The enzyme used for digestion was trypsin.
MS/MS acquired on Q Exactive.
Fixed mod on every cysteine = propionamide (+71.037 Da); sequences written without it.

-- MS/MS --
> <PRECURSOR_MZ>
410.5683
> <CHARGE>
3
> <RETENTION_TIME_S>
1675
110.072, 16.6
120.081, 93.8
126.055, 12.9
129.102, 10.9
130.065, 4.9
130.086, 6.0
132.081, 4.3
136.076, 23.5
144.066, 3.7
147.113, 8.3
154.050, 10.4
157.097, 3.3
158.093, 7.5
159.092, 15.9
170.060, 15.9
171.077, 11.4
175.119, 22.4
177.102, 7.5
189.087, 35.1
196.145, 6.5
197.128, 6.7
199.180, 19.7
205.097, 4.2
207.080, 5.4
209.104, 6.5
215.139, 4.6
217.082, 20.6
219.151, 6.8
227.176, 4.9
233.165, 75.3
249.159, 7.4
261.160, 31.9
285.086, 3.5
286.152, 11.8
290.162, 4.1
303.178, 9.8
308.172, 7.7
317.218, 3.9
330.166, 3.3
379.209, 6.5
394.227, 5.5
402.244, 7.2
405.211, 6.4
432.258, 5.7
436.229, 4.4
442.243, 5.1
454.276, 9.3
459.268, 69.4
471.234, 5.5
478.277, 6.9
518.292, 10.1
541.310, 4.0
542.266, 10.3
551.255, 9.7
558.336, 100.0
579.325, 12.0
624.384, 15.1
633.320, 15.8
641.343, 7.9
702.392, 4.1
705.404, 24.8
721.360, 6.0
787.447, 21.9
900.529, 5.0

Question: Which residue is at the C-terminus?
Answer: Lysine, i.e. K.

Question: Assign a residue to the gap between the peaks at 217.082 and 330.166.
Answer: Gap of 113.084 observed, consistent with residue mass 113.084 for leucine or isoleucine (L/I).

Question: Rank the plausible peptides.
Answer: SEIIYGIHAVK 0.99

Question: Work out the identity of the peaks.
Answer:
a(2): 189.087
Imm-Y: 136.076
y(7): 787.447
b(2): 217.082
Imm-H: 110.072
y(6): 624.384
y(1)-H2O: 129.102
y(4): 454.276
y(1): 147.113
y(1)-NH3: 130.086
y(7)(2+): 394.227
y(8): 900.529
y(3): 317.218
b(3): 330.166

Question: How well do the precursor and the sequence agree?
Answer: The m/z calculates to 410.5678, so the error is +1.2 ppm.

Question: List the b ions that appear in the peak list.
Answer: b2 and b3.

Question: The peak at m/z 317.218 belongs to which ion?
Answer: m/z 317.218 represents y(3), namely the last 3 residues (AVK), charge 1+.

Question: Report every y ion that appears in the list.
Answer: y1, y3, y4, y6, y7 and y8.